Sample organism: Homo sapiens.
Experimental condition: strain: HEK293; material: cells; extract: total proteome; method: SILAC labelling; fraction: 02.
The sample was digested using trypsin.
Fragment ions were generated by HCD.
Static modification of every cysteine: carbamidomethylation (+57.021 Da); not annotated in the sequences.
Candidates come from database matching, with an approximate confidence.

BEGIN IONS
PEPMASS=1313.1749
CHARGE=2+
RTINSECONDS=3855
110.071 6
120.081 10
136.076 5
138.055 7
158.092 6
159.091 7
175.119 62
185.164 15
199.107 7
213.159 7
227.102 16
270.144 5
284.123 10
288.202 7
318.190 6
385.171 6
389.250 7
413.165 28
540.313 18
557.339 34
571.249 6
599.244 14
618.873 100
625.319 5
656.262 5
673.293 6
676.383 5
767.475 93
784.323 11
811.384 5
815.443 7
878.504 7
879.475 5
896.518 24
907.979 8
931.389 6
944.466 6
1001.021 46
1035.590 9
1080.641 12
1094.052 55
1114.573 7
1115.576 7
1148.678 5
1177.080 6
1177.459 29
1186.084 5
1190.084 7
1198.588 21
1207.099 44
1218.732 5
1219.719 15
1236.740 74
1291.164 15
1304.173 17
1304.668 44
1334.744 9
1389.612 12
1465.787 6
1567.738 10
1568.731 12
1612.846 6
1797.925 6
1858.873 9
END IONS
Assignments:
175.119 → y1
288.202 → y2
389.250 → y3
557.339 → y5
767.475 → y7
896.518 → y8
1236.740 → y11
618.873 → y11++
676.383 → y12++
815.443 → y14++
879.475 → y15++
907.979 → y16++
1001.021 → y17++
1094.052 → y19++
1207.099 → y21++
213.159 → b2
625.319 → b6
1389.612 → b12
1858.873 → b16
158.092 → y1-NH3
540.313 → y5-NH3
878.504 → y8-H2O
1035.590 → y9-NH3
1148.678 → y10-NH3
1218.732 → y11-H2O
1219.719 → y11-NH3
1334.744 → y12-NH3
1465.787 → y13-NH3
1612.846 → y14-NH3
1797.925 → y16-NH3
1198.588 → y21-NH3++
185.164 → a2
1304.173 → p-H2O++
1304.668 → p-NH3++
199.107 → PE-CO internal
227.102 → PE internal
270.144 → PAT internal
284.123 → PEG internal
413.165 → PEGE internal
599.244 → PEGEW internal
656.262 → PEGEWG internal
120.081 → Imm-F
159.091 → Imm-W
Candidate: IVPEGEWGQFMDALREPLPATLR (99%)
Modifications: none; Mass error: -2.6 ppm; Cleavages seen: 14 of 22; Residues whose order the peaks leave open: I1-V2, P3-E4, G5-E6, F10-M11, A13-R15, P17-L18, P19-A20